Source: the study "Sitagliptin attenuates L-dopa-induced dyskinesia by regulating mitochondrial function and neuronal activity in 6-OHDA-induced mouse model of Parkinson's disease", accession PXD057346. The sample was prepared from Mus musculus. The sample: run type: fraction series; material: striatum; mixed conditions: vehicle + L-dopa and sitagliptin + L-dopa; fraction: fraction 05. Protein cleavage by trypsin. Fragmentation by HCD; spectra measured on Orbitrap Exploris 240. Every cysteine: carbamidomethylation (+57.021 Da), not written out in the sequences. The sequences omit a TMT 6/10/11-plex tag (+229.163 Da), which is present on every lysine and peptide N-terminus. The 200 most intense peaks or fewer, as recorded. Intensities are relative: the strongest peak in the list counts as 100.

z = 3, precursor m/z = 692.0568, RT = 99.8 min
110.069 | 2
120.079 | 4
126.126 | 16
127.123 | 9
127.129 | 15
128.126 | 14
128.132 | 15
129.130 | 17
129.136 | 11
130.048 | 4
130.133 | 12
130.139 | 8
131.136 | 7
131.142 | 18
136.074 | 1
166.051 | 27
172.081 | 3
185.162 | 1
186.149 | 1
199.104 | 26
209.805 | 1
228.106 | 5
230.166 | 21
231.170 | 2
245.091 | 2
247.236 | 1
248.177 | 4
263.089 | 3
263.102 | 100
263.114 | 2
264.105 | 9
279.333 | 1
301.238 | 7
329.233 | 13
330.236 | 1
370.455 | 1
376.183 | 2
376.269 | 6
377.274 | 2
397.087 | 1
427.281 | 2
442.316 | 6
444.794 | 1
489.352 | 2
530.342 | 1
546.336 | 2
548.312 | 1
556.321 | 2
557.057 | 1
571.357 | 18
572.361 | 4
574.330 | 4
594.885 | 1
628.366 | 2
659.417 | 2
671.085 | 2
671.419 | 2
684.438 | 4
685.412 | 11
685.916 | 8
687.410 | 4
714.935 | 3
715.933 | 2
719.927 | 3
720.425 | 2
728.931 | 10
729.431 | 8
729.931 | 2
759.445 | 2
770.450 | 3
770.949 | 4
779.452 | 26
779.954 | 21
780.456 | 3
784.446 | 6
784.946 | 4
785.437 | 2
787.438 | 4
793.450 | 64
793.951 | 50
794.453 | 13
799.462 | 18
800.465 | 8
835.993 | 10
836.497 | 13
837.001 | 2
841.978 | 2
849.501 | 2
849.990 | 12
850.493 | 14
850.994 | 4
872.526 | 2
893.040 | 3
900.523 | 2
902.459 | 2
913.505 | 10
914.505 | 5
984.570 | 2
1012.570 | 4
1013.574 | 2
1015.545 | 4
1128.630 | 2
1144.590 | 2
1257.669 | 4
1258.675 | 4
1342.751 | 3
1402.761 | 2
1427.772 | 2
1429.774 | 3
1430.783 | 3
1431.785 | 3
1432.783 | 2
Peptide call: VLELDNVKSEIIPM[Oxidation] (confidence 99%)
Modified residues: oxidation on M14 | Error: -15.0 ppm | Matched intensity: 77% | Source protein: Serine/threonine-protein phosphatase 2A 65 kDa regulatory subunit A alpha isoform (Ppp2r1a, Q76MZ3) | Protein's organism: Mus musculus | Precursor neutral mass: 2073.149 Da | Cleavage: one end was not made by the enzyme
Explained peaks:
| m/z | ion |
|---|---|
| 126.13 | reporter ion |
| 127.12 | reporter ion |
| 127.13 | reporter ion |
| 128.13 | reporter ion |
| 128.13 | reporter ion |
| 129.13 | reporter ion |
| 129.14 | reporter ion |
| 130.13 | reporter ion |
| 130.14 | reporter ion |
| 131.14 | reporter ion |
| 131.14 | reporter ion |
| 166.05 | y1 |
| 199.10 | y2-CH4SO |
| 230.17 | intact tag |
| 231.17 | intact tag iso1 |
| 245.09 | y2-H2O |
| 263.10 | y2 |
| 264.11 | y2 iso1 |
| 301.24 | a1 |
| 329.23 | b1 |
| 330.24 | b1 iso1 |
| 376.18 | y3 |
| 442.32 | b2 |
| 556.32 | int KSE-H2O |
| 571.36 | b3 |
| 572.36 | b3 iso1 |
| 574.33 | int KSE |
| 684.44 | b4 |
| 685.41 | b8++ |
| 685.92 | b8++ iso1 |
| 687.41 | int KSEI |
| 719.93 | b9-H2O++ |
| 720.43 | b9-H2O++ iso1 |
| 728.93 | b9++ |
| 729.43 | b9++ iso1 |
| 729.93 | b9++ iso2 |
| 784.45 | b10-H2O++ |
| 784.95 | b10-H2O++ iso1 |
| 793.45 | b10++ |
| 793.95 | b10++ iso1 |
| 794.45 | b10++ iso2 |
| 799.46 | b5 |
| 800.47 | b5 iso1 |
| 849.99 | b11++ |
| 850.49 | b11++ iso1 |
| 850.99 | b11++ iso2 |
| 913.51 | b6 |
| 914.51 | b6 iso1 |
| 984.57 | a7 |
| 1012.57 | b7 |
| 1013.57 | b7 iso1 |
| 1258.68 | y9-NH3 |